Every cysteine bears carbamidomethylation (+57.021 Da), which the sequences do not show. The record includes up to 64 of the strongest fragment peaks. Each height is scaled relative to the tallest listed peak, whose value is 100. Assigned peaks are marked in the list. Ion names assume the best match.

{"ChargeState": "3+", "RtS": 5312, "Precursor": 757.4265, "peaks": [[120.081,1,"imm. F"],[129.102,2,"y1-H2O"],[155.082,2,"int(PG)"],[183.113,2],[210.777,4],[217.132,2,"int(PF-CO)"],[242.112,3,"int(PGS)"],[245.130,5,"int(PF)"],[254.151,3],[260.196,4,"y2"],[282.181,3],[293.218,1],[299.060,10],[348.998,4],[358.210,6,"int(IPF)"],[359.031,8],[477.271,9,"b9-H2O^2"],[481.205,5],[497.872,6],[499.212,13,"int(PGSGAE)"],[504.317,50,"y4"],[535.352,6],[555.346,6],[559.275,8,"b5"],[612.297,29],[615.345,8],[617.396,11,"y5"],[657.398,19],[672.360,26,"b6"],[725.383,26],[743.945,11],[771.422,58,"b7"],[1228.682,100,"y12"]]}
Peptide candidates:
  DTKDVLVVTAPGSGAEIIPFLK (0.90)
PTMs: none
Calculated mass: 2269.2569 Da
Mass error: +0.3 ppm
Cleavages seen: 7 of 21
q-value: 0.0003
From protein: ADP,ATP carrier protein (CHLRE_08g358526v5, A8JID6)
Order not shown by the fragments: D1-V5, V8-A10, P11-I17, P19-F20, L21-K22

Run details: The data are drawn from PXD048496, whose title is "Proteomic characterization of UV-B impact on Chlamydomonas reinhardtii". Sample origin: Chlamydomonas reinhardtii. The sample: material: cells, membrane-enriched pellet; treatment: control (UV-B blocked); time: 16 h; medium: High Salt Medium. The protease here was trypsin. The spectra were recorded on Q Exactive HF.